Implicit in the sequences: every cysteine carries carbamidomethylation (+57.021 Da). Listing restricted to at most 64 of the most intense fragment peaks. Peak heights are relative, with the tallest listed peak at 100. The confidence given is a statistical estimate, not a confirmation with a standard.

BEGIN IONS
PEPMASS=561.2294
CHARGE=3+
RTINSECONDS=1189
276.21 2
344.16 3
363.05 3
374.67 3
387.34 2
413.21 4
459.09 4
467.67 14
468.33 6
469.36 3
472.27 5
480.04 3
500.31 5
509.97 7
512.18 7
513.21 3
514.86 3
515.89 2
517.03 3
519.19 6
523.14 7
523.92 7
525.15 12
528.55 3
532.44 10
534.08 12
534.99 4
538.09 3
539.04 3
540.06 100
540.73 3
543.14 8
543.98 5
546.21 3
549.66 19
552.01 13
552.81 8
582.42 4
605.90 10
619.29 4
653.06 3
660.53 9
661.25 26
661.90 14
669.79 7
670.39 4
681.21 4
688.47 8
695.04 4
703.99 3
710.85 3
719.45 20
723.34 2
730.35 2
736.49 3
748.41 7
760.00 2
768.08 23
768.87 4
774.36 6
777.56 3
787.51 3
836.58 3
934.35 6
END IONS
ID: M[Oxidation]PVQFECNCSHEK, high, 99%
Calculated monoisotopic mass: 1680.6694 Da | Precursor mass error: -1.8 ppm | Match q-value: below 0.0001 | Source protein: 33 kDa chaperonin (hslO, A6QEG4) | Residues: 232-244 | Observed mass: 1680.666 Da | Residues the ladder does not order: E12-K13
Interpreted peaks: y2 276.21 | y3 413.21 | y4 500.31 | y5 660.53 | y6 774.36 | y7 934.35 | y7²⁺ 467.67 | y8²⁺ 532.44 | y9²⁺ 605.90 | y11²⁺ 719.45 | y12²⁺ 768.08 | b3 344.16 | b4 472.27 | b5 619.29 | b6 748.41 | y10-NH3²⁺ or y10-H2O²⁺ 661.25

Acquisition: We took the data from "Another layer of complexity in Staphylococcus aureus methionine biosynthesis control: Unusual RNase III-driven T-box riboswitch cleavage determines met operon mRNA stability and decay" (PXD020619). Source organism: Staphylococcus aureus subsp. aureus str. Newman. Proteins were digested with trypsin. The technique used to fragment the peptides was CID. The fragment scans are low resolution (about ±0.5 m/z).